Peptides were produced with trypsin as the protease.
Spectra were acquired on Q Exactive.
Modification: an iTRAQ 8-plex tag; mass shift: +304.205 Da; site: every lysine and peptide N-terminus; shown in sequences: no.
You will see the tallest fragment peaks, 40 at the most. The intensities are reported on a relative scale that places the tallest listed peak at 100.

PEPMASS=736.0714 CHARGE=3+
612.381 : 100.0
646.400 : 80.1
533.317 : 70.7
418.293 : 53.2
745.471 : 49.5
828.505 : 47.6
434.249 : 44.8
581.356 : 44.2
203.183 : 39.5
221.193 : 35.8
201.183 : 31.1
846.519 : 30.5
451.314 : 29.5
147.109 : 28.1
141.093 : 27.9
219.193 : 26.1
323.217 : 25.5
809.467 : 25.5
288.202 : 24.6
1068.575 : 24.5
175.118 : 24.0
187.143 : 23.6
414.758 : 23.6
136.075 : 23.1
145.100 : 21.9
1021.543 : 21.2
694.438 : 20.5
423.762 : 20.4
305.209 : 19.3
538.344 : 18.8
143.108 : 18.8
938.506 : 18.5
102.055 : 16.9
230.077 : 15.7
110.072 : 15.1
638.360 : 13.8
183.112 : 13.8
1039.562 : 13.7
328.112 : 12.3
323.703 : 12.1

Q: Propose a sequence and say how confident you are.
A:
1. LYIDETVNDNIPLNLR	99%

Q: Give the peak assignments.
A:
612.38: y5
418.29: b1
581.36: b2
809.47: b4
288.20: y2
1068.58: y9
175.12: y1
136.08: Imm-Y
1021.54: b6-H2O
694.44: b3
305.21: whole tag
938.51: b5
102.06: Imm-E
1039.56: b6

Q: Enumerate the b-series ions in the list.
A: b1, b2, b3, b4, b5 and b6.